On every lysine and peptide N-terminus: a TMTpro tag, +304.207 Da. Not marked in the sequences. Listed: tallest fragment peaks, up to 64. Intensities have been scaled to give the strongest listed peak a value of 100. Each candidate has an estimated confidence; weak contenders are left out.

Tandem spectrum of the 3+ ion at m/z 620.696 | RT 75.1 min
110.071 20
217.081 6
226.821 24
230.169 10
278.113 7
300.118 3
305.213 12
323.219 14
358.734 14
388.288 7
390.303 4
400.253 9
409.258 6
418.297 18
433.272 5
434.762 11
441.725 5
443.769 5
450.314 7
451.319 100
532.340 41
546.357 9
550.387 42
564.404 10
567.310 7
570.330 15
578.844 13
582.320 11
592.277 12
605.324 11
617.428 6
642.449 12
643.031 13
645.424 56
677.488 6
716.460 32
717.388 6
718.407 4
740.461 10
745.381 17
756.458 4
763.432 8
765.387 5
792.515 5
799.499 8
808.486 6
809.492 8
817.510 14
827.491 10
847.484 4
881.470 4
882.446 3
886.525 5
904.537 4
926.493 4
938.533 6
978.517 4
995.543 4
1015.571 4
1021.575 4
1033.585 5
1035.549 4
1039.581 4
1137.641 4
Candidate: LNLATSESW[Trp->Kynurenin]VK
Conf.: likely
Other candidates: LNIATSESW[Trp->Kynurenin]VK [long shot]
The sequence fits with Ile and with Leu.
Measured neutral mass: 1859.066 Da
Peak annotations for the leading candidate: {"y1": 451.319, "y2": 550.387, "y3": 740.461, "y4": 827.491, "b1": 418.297, "b2": 532.340, "b3": 645.424, "b4": 716.460, "b5": 817.510, "b6": 904.537, "b7": 1033.585, "y5-H2O": 938.533, "b5-H2O": 799.499, "b6-H2O": 886.525, "b7-H2O": 1015.571, "a1": 390.303, "a3": 617.428, "int. SE": 217.081, "int. SW[Trp->Kynurenin]": 278.113, "whole tag": 305.213}

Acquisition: Digestion enzyme: trypsin. Spectrometer: Orbitrap Fusion Lumos.